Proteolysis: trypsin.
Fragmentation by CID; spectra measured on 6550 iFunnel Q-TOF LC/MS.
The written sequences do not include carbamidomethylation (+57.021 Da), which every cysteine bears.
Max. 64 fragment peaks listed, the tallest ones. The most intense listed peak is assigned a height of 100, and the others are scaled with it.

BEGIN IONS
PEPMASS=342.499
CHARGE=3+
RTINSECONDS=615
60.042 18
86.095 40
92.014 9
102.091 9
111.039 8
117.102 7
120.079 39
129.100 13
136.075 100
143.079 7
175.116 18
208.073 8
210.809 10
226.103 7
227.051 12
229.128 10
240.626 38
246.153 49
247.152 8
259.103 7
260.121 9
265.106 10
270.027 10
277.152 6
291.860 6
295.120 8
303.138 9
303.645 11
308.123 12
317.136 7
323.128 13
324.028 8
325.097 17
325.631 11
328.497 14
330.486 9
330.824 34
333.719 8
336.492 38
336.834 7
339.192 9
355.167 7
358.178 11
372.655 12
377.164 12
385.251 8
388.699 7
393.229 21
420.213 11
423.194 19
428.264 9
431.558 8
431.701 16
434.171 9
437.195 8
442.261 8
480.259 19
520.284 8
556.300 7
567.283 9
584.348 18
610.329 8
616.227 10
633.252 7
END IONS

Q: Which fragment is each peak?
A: 120.079 is imm(F), 136.075 is imm(Y), 175.116 is y1, 229.128 is y2-NH3, 240.626 is y4 2+, 246.153 is y2, 308.123 is b6-H2O 2+, 317.136 is b6 2+, 336.492 is p-H2O 3+, 393.229 is y3, 423.194 is y8-NH3 2+, 431.701 is y8 2+, 480.259 is y4, 567.283 is y5, 633.252 is b6

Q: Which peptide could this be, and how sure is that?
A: YSHASSFAR - confident

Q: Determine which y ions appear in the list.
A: y1, y2, y3, y4, y5 and y8.

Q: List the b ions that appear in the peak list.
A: b6.

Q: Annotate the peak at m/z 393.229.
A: The peak at m/z 393.229 is assigned to y3, which represents the last 3 residues (FAR), charge 1+.